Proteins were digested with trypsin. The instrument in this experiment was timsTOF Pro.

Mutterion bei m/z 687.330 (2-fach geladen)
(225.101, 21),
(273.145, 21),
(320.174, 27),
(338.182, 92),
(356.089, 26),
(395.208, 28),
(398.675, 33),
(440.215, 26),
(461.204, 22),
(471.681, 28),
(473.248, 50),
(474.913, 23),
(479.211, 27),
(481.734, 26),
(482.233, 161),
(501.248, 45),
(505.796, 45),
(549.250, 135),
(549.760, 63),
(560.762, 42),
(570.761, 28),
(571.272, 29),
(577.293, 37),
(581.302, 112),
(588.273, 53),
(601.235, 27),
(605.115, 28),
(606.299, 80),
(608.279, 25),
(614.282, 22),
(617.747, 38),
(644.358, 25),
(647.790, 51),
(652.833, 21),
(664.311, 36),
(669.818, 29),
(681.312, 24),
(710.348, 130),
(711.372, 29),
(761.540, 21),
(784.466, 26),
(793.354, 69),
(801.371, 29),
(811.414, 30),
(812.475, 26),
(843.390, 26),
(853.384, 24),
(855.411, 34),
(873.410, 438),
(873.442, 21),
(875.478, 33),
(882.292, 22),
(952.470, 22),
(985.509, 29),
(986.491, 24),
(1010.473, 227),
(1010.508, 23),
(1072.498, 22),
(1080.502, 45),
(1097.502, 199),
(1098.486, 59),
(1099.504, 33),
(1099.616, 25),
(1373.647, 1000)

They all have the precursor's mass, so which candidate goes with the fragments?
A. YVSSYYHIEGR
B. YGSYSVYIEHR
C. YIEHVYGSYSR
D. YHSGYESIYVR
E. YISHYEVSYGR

Chosen: E (YISHYEVSYGR).

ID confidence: 0.99
Peak annotations:
ISH-H2O internal	320.17
ISH internal	338.18
y3	395.21
a4	473.25
y4	482.23
b4	501.25
y9 2+	549.25
y5	581.30
b5	664.31
y6	710.35
b6	793.35
y7-H2O	855.41
y7	873.41
y8	1010.47
y9	1097.50
precursor	1373.65